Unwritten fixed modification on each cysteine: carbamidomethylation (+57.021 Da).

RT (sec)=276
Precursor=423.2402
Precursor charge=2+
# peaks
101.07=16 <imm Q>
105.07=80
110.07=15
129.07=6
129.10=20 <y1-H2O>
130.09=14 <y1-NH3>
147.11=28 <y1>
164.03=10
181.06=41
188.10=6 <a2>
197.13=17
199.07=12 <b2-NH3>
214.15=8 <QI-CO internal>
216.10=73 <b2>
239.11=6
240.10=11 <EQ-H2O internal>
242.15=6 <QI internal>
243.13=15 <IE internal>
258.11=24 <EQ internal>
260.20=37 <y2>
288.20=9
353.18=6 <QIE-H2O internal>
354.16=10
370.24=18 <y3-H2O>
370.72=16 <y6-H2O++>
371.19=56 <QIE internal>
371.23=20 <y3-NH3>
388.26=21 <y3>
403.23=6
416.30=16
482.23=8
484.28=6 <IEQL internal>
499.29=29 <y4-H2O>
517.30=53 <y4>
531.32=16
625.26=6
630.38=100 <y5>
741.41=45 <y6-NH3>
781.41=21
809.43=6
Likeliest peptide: SQIEQLK
Posterior probability: 99%
Alternative assignments: none
Elemental formula: C36H64N10O13
Monoisotopic mass: 844.4654 Da
Error: +0.5 ppm
Intensity explained: 70%
Cleavages seen: 5 of 6
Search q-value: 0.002
Precursor neutral mass: 844.466 Da
Residues whose order the peaks leave open: S1-Q2

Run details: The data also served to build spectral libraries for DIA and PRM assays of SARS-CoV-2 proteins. Protein cleavage by trypsin. For these measurements the instrument was Orbitrap Fusion Lumos.